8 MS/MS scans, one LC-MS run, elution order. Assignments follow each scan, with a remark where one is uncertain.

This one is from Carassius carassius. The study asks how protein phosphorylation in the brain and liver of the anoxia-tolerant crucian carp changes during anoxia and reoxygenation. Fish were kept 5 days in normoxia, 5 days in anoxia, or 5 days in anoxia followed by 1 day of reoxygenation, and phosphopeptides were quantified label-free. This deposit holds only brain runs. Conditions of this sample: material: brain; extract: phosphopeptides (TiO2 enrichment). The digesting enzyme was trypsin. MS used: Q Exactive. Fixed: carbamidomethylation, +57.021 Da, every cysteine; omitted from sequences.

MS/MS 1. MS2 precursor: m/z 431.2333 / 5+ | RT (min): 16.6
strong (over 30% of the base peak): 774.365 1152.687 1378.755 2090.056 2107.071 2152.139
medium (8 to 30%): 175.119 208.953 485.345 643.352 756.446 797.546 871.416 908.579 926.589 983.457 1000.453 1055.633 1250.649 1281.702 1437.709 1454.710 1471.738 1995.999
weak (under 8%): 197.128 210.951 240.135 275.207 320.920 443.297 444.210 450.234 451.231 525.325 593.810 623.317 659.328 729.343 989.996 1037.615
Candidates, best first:
#1 N(deam)GHRPPNPEPEEKRPLKR, probability 0.80
#2 NGHRPPN(deam)PEPEEKRPLKR, probability 0.10
Source protein: Matrin-3-like isoform X1 (LOC113114279, A0A6P6QX10)
Precursor neutral mass: 2151.130 Da
Peak identities for the first candidate: y(1) at 175.119 | b(7) at 774.365 | y(6) at 797.546 | b(8) at 871.416 | y(7)-H2O at 908.579 | y(7) at 926.589 | b(9) at 1000.453 | y(8)-H2O at 1037.615 | y(8) at 1055.633 | y(9) at 1152.687 | prec at 2152.139

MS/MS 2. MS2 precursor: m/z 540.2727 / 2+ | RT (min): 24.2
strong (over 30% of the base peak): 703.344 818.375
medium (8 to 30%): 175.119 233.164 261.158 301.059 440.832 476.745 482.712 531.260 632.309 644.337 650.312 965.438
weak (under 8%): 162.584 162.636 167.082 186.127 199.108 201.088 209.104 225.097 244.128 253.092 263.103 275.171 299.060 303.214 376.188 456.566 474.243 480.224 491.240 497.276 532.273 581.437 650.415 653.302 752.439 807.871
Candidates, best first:
#1 IFDATGNNAR isolated at M+1, probability 0.90
Share of listed intensity explained: 57%
Source protein: Keratin, type I cytoskeletal 18 (LOC113041110, A0A6P6J4X7)
Precursor neutral mass: 1078.531 Da (M+1 peak)
Stretches of unproven order: N7-A9
Peak identities: y(1) at 175.119 | a(2) at 233.164 | b(2) at 261.158 | internal FD at 263.103 | b(3) at 376.188 | y(4) at 474.243 | y(5) at 531.260 | y(6) at 632.309 | y(7) at 703.344 | y(8) at 818.375 | y(9) at 965.438

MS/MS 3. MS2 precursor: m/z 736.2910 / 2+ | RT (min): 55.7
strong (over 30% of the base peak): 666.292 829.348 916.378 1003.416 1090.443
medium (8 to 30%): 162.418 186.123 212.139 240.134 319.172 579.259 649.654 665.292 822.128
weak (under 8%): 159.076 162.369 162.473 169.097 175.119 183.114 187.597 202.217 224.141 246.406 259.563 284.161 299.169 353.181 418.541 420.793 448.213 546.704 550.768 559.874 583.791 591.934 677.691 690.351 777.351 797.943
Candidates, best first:
#1 TS(ph)LSSSYSMEGSR, probability 0.65
#2 T(ph)SLSSSYSMEGSR, probability 0.30
Source protein: Protein NDRG2 (LOC113041674, A0A6P6J6Y2)
Precursor neutral mass: 1470.567 Da
Peak identities for the first candidate: y(1) at 175.119 | b(3)-H3PO4 at 284.161 | y(3) at 319.172 | y(4) at 448.213 | y(5) at 579.259 | y(6) at 666.292 | y(7) at 829.348 | y(8) at 916.378 | y(9) at 1003.416 | y(10) at 1090.443

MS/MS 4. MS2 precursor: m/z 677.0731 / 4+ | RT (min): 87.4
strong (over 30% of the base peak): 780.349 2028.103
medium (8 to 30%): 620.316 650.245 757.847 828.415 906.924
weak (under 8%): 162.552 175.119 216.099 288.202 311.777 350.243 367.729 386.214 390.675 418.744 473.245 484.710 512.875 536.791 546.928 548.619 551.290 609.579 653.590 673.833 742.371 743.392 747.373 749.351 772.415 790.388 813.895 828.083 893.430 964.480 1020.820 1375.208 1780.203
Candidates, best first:
#1 NEGKHLYTLDGGDNINALCFSPNR, probability 0.90
Share of listed intensity explained: 39%
Precursor neutral mass: 2704.263 Da
Peptide ends: one end was not made by the enzyme
Stretches of unproven order: N1-N14, I15-N16, P22-N23
Peak identities: y(1) at 175.119 | a(2) at 216.099 | y(3) at 386.214 | y(6)++ at 390.675 | y(4) at 473.245 | y(5) at 620.316 | b(14)++ at 757.847 | y(6) at 780.349 | y(7) at 893.430 | b(17)++ at 906.924 | y(8) at 964.480

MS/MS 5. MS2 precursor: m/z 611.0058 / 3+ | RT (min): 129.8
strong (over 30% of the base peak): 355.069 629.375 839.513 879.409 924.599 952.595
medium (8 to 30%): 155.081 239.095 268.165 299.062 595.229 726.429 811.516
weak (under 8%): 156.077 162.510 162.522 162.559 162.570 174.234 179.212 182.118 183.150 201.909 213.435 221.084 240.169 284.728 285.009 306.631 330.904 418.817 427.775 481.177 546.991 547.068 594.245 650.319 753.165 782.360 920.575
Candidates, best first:
#1 YRIPVPILPGLPMNNH, probability 0.90
Share of listed intensity explained: 66%
Precursor neutral mass: 1829.996 Da
Peptide ends: one end was not made by the enzyme
Stretches of unproven order: Y1-V5, G10-L11, P12-N15
Peak identities: internal PG at 155.081 | y(1) at 156.077 | internal LPG at 268.165 | y(5)++ at 306.631 | y(5)-NH3 at 595.229 | b(5) at 629.375 | b(6) at 726.429 | y(7) at 782.360 | a(7) at 811.516 | b(7) at 839.513 | y(8) at 879.409 | a(8) at 924.599 | b(8) at 952.595

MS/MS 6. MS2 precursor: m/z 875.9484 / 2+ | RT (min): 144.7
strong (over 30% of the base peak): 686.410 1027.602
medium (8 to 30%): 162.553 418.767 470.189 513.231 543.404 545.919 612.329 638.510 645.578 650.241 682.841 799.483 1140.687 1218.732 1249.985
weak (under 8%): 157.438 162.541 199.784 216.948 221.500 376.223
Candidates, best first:
#1 ASGS(ph)LDIEVIPVTIEK, probability 0.55
#2 AS(ph)GSLDIEVIPVTIEK, probability 0.35
Source protein: Formin-like protein 1 (LOC113097172, A0A6P6PC64)
Precursor neutral mass: 1749.882 Da
Peak identities for the first candidate: b(6)-H3PO4 at 513.231 | y(6) at 686.410 | y(7) at 799.483 | y(9) at 1027.602 | y(10) at 1140.687

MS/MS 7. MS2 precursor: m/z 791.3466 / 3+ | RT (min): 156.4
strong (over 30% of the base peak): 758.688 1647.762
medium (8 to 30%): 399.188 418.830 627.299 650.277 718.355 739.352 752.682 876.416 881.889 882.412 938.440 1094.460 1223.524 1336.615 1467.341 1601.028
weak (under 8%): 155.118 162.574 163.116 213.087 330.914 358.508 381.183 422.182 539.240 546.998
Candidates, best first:
#1 S(ph)LTDLDPDVLESMHSLGCFR, probability 0.70
#2 SLT(ph)DLDPDVLESMHSLGCFR, probability 0.20
Precursor neutral mass: 2371.018 Da
Peak identities for the first candidate: internal DP at 213.087 | b(4)-H3PO4 at 399.188 | y(4) at 539.240 | b(6)-H3PO4 at 627.299 | y(6) at 739.352 | prec-H3PO4+++ at 758.688 | y(7) at 876.416 | y(16)++ at 938.440 | y(10) at 1223.524 | y(11) at 1336.615 | y(14) at 1647.762

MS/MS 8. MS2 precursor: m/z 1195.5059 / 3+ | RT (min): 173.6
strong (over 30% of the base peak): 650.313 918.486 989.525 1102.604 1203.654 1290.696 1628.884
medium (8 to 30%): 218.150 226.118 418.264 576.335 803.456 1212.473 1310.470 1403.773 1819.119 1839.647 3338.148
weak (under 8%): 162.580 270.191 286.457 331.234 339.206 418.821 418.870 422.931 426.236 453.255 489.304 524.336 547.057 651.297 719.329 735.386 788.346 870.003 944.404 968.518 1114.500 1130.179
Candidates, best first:
#1 RLS(ph)NVS(ph)S(ph)SGSINMTDS(ph)PQLSTLADQVSASLAK, probability 0.15
#2 RLS(ph)NVS(ph)SS(ph)GSINMTDS(ph)PQLSTLADQVSASLAK, probability 0.15
#3 RLS(ph)NVS(ph)S(ph)S(ph)GSINMTDSPQLSTLADQVSASLAK, probability 0.15
#4 RLS(ph)NVS(ph)S(ph)SGS(ph)INMTDSPQLSTLADQVSASLAK, probability 0.10
Precursor neutral mass: 3583.496 Da
Peak identities for the first candidate: y(2) at 218.150 | internal PQ at 226.118 | b(2) at 270.191 | y(3) at 331.234 | y(4) at 418.264 | internal PQLS at 426.236 | b(4)-H3PO4 at 453.255 | y(5) at 489.304 | y(6) at 576.335 | b(5) at 650.313 | b(6)-H3PO4 at 719.329 | y(8) at 803.456 | y(9) at 918.486 | y(10) at 989.525 | y(11) at 1102.604 | y(12) at 1203.654 | y(13) at 1290.696 | b(11)-H2O at 1310.470 | y(14) at 1403.773 | y(16) at 1628.884